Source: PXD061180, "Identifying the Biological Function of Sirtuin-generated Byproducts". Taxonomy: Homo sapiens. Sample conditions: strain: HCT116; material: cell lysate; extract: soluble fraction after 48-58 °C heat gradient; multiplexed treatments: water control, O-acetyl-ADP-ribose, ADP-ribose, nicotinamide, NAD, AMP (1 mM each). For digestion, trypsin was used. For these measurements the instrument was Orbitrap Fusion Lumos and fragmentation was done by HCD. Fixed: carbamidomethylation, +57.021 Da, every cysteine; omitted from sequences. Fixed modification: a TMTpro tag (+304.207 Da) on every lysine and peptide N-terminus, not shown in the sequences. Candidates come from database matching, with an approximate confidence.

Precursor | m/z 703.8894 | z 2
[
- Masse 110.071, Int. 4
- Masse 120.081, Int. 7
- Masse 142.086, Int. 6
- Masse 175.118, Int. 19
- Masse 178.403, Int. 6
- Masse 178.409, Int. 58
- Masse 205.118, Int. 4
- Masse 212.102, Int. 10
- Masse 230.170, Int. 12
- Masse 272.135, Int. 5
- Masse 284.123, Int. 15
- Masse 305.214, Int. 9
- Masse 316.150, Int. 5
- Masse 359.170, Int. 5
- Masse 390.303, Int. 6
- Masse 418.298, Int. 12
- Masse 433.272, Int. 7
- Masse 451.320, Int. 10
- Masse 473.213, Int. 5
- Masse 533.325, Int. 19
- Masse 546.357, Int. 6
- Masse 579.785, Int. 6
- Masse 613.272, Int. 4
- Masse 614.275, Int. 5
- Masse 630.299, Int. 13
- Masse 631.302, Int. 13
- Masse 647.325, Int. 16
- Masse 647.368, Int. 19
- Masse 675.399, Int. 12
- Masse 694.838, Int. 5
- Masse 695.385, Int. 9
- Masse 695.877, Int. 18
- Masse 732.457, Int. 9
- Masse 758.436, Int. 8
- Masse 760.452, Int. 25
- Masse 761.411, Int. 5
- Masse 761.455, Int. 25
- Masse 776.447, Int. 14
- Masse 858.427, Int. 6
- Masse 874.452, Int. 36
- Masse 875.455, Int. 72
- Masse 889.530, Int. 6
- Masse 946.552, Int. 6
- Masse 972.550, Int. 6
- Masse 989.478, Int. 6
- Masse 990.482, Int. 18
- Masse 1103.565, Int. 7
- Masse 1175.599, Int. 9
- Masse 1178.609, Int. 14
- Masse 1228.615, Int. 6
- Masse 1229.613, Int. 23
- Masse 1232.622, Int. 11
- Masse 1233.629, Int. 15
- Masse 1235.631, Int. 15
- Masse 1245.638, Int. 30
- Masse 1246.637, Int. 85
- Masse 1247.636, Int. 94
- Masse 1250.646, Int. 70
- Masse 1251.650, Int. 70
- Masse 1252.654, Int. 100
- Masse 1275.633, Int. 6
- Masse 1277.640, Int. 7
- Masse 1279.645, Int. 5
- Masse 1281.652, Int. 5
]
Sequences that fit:
- LDNLPNFNR - 0.99
PTMs: only the fixed ones; Theoretical neutral mass: 1405.7639 Da; Mass error: +0.3 ppm; Cleavages seen: 5 of 8; Peptide ends: one end was not made by the enzyme
Fragment matches:
120.08,immonium F
175.12,y1
272.14,y2-NH3
305.21,whole tag
390.30,a1
418.30,b1
533.33,b2
630.30,y5-NH3
647.33,y5
647.37,b3
732.46,a4
760.45,b4
874.45,y7
989.48,y8